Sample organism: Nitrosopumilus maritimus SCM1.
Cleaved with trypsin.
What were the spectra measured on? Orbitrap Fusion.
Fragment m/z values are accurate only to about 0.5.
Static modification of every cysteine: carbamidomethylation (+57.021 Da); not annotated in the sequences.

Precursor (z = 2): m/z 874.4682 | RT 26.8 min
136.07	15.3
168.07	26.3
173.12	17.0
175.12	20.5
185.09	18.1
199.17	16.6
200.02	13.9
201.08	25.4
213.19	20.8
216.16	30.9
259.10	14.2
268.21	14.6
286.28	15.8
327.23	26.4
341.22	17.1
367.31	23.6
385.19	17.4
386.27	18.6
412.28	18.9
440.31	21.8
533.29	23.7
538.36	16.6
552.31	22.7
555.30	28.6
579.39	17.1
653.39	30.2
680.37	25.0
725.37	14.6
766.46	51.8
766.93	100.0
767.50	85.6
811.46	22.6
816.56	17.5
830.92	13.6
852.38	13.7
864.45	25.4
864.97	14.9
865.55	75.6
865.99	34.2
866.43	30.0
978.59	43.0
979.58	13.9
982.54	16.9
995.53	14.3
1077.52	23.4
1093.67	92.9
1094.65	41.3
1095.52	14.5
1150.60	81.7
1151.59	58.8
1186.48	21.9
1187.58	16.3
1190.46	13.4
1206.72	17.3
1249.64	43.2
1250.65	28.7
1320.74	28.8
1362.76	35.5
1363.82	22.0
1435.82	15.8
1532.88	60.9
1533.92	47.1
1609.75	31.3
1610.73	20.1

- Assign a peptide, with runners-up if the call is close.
  SKPDNIDLVLTGNYAK
Confidence: 99%

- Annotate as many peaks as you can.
  - y5, 552.31
- y6, 653.39
- y7, 766.46
- y9, 978.59
- y10, 1093.67
- y11, 1206.72
- y12, 1320.74
- y13, 1435.82
- y14, 1532.88
- y14²⁺, 766.93
- y15²⁺, 830.92
- b2, 216.16
- b9, 982.54
- y2-NH3, 201.08
- y10-H2O²⁺, 538.36
- b2-NH3, 199.17
- immonium Y, 136.07
- y9 13C, 979.58
- y10 13C, 1094.65
- y14 13C, 1533.92

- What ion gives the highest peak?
  Ion: y14²⁺. m/z: 766.93. Corresponds to the last 14 residues (PDNIDLVLTGNYAK), charge 2+.

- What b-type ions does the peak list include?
  b2 and b9.

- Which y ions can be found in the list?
  y5, y6, y7, y9, y10, y11, y12, y13, y14 and y15.

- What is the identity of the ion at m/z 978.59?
  m/z 978.59 is y9: the last 9 residues (LVLTGNYAK), charge 1+.